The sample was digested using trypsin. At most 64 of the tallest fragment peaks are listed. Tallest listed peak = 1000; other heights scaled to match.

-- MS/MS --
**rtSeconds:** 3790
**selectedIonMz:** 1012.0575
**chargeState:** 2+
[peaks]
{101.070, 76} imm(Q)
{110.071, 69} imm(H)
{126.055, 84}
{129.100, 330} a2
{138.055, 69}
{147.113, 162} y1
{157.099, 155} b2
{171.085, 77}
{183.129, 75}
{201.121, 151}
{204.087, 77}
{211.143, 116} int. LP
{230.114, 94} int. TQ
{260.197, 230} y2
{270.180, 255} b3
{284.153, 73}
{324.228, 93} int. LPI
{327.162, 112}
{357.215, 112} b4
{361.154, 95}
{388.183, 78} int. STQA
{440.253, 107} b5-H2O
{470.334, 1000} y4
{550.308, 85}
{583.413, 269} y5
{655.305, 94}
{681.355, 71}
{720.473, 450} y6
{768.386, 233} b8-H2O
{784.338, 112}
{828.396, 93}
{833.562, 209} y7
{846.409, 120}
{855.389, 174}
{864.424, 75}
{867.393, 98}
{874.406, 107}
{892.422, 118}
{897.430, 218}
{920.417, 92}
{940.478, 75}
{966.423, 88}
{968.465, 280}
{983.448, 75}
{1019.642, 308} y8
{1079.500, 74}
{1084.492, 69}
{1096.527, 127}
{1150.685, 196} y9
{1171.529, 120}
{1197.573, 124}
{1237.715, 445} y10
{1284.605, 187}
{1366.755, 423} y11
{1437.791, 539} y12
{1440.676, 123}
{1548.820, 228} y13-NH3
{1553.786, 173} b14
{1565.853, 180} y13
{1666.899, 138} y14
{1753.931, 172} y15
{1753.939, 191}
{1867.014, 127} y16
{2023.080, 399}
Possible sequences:
1. GVISTQAESMWIHLPIIK [secure]
PTMs: none
Molecular formula: C93H151N23O25S
Matched intensity: 62%
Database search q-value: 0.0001
Residues whose order the peaks leave open: G1-V2, P15-I16